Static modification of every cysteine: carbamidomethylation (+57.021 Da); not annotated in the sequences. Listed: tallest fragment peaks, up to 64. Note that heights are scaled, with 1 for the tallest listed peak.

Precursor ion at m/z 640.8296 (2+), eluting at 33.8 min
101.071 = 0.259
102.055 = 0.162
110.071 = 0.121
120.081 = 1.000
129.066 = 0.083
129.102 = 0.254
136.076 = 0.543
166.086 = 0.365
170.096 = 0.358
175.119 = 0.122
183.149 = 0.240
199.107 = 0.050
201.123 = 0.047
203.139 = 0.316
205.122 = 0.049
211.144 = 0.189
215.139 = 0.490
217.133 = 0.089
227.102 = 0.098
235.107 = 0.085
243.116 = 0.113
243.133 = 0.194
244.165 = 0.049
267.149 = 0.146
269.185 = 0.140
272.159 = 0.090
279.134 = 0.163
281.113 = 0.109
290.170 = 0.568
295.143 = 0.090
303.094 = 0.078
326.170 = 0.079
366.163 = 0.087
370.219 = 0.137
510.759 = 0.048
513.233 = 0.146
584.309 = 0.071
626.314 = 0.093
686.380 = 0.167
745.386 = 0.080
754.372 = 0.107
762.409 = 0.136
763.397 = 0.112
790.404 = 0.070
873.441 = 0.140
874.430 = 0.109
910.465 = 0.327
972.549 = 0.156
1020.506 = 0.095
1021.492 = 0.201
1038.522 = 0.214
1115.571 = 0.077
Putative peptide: LEQGVQLPLDF, carrying a sodium ion in place of a proton (+21.982 Da) at an undetermined site
Match probability: 90%
Protein: BPI fold containing family A member 2 (BPIFA2, F7DU87) | Species: Equus caballus
Fragment annotation:
101.071,imm Q
102.055,imm E
120.081,imm F
166.086,y1
215.139,a2
243.133,b2
303.094,y2
513.233,y4
626.314,y5
754.372,y6
910.465,y8
1020.506,y9-H2O
1021.492,y9-NH3
1038.522,y9
1115.571,b10

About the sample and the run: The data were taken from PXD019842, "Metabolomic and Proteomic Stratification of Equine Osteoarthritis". Sampled organism(s): Equus caballus. Sample details: material: synovial fluid; extract: ProteoMiner depleted. The enzyme used for digestion was trypsin. Spectra were acquired on Q Exactive.